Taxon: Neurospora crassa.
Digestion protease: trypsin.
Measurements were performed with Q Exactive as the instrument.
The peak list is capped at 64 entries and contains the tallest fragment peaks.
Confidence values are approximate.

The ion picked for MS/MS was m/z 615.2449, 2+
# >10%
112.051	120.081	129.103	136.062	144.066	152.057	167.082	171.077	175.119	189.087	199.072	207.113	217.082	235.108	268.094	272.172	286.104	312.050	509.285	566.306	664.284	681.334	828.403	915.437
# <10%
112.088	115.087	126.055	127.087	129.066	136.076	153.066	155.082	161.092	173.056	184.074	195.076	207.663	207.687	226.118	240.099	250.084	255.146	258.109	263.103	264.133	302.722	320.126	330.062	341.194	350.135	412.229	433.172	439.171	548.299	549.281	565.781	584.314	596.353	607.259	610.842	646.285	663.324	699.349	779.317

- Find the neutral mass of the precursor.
  Taking the proton mass 1.00728 off the m/z and then multiplying by 2 gives 1228.475 Da.

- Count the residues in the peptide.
  Its length is 11 residues.

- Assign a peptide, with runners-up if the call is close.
  DTSFDGPAS[Phospho]PR [almost certain]

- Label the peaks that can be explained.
  imm(R-NH3) at 112.088 | imm(F) at 120.081 | internal GP-CO at 127.087 | internal GP at 155.082 | internal DG at 173.056 | y1 at 175.119 | a2 at 189.087 | b2-H2O at 199.072 | internal SF-CO at 207.113 | b2 at 217.082 | internal GPA at 226.118 | internal SF at 235.108 | y2-NH3 at 255.146 | internal FD at 263.103 | y2 at 272.172 | b3-H2O at 286.104 | internal FDG at 320.126 | y3-H3PO4 at 341.194 | internal SFD at 350.135 | y4-H3PO4 at 412.229 | b4-H2O at 433.172 | y3 at 439.171 | y5-H3PO4 at 509.285 | y6-H3PO4 at 566.306 | y5 at 607.259 | y6 at 664.284 | y7-H3PO4 at 681.334 | y8-H3PO4 at 828.403 | y9-H3PO4 at 915.437

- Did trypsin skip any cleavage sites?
  No site was missed.

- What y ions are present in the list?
  y1, y2, y3, y5 and y6.

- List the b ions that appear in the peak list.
  b2.